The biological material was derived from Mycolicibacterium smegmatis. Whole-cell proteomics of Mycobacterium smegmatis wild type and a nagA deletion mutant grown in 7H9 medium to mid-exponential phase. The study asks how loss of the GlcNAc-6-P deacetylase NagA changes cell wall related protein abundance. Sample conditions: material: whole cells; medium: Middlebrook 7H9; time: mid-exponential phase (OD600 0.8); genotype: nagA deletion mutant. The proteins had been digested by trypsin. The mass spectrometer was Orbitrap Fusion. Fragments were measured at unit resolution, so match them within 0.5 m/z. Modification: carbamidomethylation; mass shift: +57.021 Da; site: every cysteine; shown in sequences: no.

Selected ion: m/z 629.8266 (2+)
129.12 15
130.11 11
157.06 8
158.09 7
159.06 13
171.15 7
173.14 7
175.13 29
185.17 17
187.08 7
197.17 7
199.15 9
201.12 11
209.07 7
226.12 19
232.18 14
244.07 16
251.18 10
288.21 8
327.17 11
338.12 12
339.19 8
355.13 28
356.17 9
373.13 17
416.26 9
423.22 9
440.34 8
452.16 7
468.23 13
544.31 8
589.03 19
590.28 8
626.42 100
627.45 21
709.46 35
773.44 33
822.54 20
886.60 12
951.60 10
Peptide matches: {"ENEIM[Oxidation]PIQIR": "99%"}
PTMs: oxidation on M5
Chemical formula: C53H91N15O18S
Calculated monoisotopic mass: 1257.6387 Da
Explained intensity: 51%
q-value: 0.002
Protein: Glutamine synthetase (glnA, A0R079)
Species: Mycolicibacterium smegmatis
Residues whose order the peaks leave open: E1-N2, P6-I7
Interpreted peaks:
- 175.13: y1
- 288.21: y2
- 416.26: y3
- 626.42: y5
- 773.44: y6
- 886.60: y7
- 244.07: b2
- 373.13: b3
- 157.06: y1-H2O
- 226.12: b2-H2O
- 355.13: b3-H2O
- 468.23: b4-H2O
- 627.45: y5 M+1